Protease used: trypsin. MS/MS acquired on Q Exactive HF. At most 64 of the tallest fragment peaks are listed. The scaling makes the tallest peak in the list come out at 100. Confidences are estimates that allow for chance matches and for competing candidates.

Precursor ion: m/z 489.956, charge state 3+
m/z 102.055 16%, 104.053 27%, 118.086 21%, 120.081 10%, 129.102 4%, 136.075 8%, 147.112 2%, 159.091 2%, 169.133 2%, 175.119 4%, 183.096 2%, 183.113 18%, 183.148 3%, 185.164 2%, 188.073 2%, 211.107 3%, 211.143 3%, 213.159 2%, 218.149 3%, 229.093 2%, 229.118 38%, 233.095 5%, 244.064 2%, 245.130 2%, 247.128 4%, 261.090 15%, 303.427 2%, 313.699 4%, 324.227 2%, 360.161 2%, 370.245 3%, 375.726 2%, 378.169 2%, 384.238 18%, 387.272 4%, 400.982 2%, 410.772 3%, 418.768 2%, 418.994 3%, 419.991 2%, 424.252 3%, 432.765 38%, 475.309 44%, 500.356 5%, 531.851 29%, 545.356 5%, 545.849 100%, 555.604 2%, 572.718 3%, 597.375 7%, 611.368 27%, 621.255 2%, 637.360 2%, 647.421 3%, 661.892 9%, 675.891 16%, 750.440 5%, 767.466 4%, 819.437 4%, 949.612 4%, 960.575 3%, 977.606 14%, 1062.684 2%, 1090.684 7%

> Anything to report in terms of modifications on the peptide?
No reportable modification.

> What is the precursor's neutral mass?
Using (m/z − 1.00728) × 3, the mass is 1466.846 Da.

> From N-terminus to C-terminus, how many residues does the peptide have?
Number of residues: 12.

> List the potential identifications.
1. RRPMILPIIMEV (near certain)

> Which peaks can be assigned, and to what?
[(102.055, "imm E"), (104.053, "imm M"), (118.086, "y_1"), (183.148, "internal LP-CO"), (211.143, "internal LP"), (229.118, "y_2-H2O"), (233.095, "internal ME-CO"), (245.130, "internal MI"), (247.128, "y_2"), (261.090, "internal ME"), (324.227, "internal ILP"), (360.161, "y_3-H2O"), (375.726, "b_6-NH3++"), (378.169, "y_3"), (384.238, "b_6++"), (424.252, "b_7-NH3++"), (432.765, "b_7++"), (545.849, "b_9++"), (611.368, "b_10++"), (637.360, "b_5-NH3"), (675.891, "b_11++"), (750.440, "b_6-NH3"), (767.466, "b_6"), (949.612, "a_8"), (960.575, "b_8-NH3"), (977.606, "b_8"), (1090.684, "b_9")]
Looks chimeric with: TFRETLAFLIVR (3+, m/z 489.29): y_1 175.119, y_3 387.272, y_4 500.356, y_5 647.421, b_7 819.437